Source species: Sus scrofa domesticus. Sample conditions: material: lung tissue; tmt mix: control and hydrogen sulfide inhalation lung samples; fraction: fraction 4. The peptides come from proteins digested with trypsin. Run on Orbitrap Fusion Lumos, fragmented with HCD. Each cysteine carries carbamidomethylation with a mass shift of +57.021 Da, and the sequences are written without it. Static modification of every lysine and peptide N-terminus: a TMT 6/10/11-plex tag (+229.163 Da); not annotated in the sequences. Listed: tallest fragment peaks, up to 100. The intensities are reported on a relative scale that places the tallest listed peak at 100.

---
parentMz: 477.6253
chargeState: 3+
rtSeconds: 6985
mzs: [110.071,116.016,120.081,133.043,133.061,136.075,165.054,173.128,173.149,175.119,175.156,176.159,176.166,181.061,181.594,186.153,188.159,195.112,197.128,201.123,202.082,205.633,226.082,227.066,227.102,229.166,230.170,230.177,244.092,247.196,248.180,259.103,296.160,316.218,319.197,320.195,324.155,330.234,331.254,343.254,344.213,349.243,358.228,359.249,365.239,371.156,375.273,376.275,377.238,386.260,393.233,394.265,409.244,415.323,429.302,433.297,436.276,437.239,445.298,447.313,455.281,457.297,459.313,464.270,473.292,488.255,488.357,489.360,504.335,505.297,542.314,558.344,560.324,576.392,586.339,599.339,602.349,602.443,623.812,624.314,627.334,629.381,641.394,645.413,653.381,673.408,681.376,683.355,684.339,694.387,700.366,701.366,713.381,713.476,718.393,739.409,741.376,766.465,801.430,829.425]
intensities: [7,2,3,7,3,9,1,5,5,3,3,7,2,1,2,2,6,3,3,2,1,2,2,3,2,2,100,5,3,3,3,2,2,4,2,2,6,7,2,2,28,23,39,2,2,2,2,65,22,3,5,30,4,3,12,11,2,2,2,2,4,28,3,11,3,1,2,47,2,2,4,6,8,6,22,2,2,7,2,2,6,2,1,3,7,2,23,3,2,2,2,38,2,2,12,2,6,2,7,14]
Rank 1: NLEDQLLK, confident, 99%
Elemental formula: C58[13C]8H113N13[15N]2O19
Precursor error: -0.4 ppm
Intensity explained: 49%
Bond coverage: 7 of 7
Ion assignments:
376.275	y1
489.360	y2
602.443	y3
344.213	b1
457.297	b2
586.339	b3
701.366	b4
829.425	b5
359.249	y1-NH3
713.476	y4-NH3
683.355	b4-H2O
684.339	b4-NH3
316.218	a1
429.302	a2
558.344	a3
801.430	a5
230.170	tag ion
Probable second peptide in the scan: VWSHHPSADLVLTYVGPQHAGK, charge 6, m/z 477.10; its peaks: y2 433.297, y3 504.335, b3 602.349, y4 641.394, b4 739.409